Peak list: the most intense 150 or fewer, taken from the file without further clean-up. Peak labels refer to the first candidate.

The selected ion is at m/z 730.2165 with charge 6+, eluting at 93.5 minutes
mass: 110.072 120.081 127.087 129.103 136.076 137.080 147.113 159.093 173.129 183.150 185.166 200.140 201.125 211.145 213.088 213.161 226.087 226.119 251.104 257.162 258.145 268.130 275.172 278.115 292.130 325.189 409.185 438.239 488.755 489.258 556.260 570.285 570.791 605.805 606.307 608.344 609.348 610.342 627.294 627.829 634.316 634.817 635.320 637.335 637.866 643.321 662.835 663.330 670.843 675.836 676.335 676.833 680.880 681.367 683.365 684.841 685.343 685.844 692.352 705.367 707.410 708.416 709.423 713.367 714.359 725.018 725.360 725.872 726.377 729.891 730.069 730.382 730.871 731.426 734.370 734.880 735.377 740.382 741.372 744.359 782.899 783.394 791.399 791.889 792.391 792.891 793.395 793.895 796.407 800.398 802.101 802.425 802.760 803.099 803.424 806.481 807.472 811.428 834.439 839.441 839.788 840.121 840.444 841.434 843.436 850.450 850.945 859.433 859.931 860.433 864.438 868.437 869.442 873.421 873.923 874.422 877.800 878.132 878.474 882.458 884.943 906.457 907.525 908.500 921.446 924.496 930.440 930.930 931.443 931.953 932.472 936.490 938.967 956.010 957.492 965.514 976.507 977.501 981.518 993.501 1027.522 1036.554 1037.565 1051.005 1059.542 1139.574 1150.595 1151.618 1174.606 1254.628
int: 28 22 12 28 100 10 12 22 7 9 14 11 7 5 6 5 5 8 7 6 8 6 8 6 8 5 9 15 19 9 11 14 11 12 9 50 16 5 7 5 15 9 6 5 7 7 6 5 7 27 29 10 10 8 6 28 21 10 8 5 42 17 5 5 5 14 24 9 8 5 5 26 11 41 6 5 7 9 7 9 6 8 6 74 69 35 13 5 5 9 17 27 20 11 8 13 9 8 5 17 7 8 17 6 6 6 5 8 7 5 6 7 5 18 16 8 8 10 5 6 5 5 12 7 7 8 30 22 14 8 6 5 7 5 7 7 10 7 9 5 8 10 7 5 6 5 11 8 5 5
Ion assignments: imm H 110.072; imm F 120.081; y1-H2O 129.103; imm Y 136.076; imm Y isotope 137.080; y1 147.113; imm W 159.093; int. TV-CO 173.129; int. PL-CO 183.150; int. LV-CO 185.166; int. TV 201.125; int. PL 211.145; int. DP 213.088; int. LV 213.161; y2-H2O 257.162; y2-NH3 258.145; y2 275.172; int. YN 278.115; int. YQ 292.130; int. PLN 325.189; b4 409.185; y3 438.239; b9 2+ 488.755; b9 2+ isotope 489.258; b5 556.260; b10 2+ 570.285; b10 2+ isotope 570.791; b11 2+ 605.805; b11 2+ isotope 606.307; y5 608.344; y5 isotope 609.348; b6 627.294; b12 2+ 634.316; b12 2+ isotope 634.817; b12 2+ 2nd isotope 635.320; b13-H2O 2+ 675.836; b13-H2O 2+ isotope 676.335; b13-H2O 2+ 2nd isotope 676.833; y12 2+ 680.880; b13 2+ 684.841; b13 2+ isotope 685.343; b13 2+ 2nd isotope 685.844; y6 707.410; y6 isotope 708.416; y6 2nd isotope 709.423; b14-H2O 2+ 725.360; b14 2+ 734.370; b7 740.382; b15 2+ 791.889; b15 2+ isotope 792.391; b15 2+ 2nd isotope 792.891; b15 2+ 3rd isotope 793.395; y21 3+ 802.101; y7 806.481; b8 839.441; y22 3+ 839.788; y22 3+ isotope 840.121; b8 isotope 840.444; y15-H2O 2+ 850.450; y15-H2O 2+ isotope 850.945; b16 2+ 873.421; b16 2+ isotope 873.923; b16 2+ 2nd isotope 874.422; y23 3+ 877.800; y23 3+ isotope 878.132; y23 3+ 2nd isotope 878.474; y8 907.525; b17-H2O 2+ 921.446; b17 2+ 930.440; b9 976.507; b10 1139.574
Assignment: AEAHFALVHYAGTVDYNISGWLDKNKDPLNETVVGLYQK, probability 90%
Elemental formula: C200H299N51O60
Monoisotopic mass: 4375.1913 Da
Matched intensity: 64%
Bonds covered: 23 of 38
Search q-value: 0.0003
Observed mass: 4375.255 Da

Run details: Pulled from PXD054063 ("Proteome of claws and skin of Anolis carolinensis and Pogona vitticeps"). Species in the dataset: Anolis carolinensis and Pogona vitticeps. Tissue lysed in urea/thiourea/CHAPSO/DTT at 70 °C, homogenized, reduced, alkylated, SP3 bead cleanup, trypsin/LysC digestion, SPE; nano-LC Ultimate 3000 with Orbitrap Exploris 480 and FAIMS. Conditions of this sample: material: back skin. The digestion used trypsin. The measurements used Orbitrap Exploris 480 as the mass spectrometer and HCD for fragmentation.